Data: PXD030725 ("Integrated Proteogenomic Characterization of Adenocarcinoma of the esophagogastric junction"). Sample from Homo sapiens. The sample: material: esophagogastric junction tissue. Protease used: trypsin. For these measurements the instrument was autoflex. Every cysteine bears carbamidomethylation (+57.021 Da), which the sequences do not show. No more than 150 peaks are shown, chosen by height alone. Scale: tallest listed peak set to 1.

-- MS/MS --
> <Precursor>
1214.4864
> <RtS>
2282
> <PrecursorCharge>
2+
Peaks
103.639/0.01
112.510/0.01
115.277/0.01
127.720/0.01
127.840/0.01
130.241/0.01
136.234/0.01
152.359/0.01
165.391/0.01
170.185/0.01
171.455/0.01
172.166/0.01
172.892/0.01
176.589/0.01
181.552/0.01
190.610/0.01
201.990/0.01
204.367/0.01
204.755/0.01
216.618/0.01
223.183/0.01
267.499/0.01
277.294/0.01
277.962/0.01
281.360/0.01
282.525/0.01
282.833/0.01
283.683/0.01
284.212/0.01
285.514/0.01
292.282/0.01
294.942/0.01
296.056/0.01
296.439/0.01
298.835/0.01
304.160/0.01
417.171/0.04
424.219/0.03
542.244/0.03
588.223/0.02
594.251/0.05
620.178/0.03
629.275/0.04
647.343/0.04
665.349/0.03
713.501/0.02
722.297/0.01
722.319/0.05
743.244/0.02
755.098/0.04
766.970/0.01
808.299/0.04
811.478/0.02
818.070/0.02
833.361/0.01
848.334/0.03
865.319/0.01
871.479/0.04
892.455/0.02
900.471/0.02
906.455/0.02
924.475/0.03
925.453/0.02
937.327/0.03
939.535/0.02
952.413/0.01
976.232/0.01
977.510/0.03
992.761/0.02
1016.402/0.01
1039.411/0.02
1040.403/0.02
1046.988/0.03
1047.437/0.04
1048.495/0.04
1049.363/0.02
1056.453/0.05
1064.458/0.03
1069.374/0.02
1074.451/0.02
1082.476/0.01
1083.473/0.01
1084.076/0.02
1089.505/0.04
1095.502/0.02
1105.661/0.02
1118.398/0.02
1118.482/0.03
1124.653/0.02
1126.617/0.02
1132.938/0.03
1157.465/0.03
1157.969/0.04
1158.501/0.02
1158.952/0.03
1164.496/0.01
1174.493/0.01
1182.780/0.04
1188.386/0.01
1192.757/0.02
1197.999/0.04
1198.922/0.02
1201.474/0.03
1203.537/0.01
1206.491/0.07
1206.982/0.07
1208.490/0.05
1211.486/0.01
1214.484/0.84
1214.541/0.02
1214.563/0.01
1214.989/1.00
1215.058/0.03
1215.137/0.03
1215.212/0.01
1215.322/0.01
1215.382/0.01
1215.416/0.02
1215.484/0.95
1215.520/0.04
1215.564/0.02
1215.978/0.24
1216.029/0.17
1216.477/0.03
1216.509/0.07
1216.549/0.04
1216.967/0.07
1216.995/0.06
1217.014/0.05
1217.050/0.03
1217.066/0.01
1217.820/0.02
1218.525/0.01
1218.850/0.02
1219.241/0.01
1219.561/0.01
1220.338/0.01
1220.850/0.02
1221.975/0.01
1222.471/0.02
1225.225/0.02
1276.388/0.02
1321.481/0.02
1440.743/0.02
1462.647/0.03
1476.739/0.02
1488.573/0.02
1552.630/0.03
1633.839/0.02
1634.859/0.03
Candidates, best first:
#1 NPLGCSSCYCFGTTTQCSEAK (90%)
Monoisotopic mass: 2426.9600 Da
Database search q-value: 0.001
Taxon: Homo sapiens
Observed mass: 2426.958 Da
Residues the ladder does not order: P2-C5, S7-C8, C10-F11, G12-T15, C17-K21
Peak assignments: 1214.989 -> precursor^2+i, 1214.484 -> precursor^2, 722.319 -> y6, 594.251 -> y5, 1157.969 -> y20^2+i, 629.275 -> b6, 542.244 -> b5, 1064.458 -> y10-H2O, 848.334 -> y14-NH3^2, 1552.630 -> y13, 1157.465 -> y20^2, 1039.411 -> b9, 1082.476 -> y10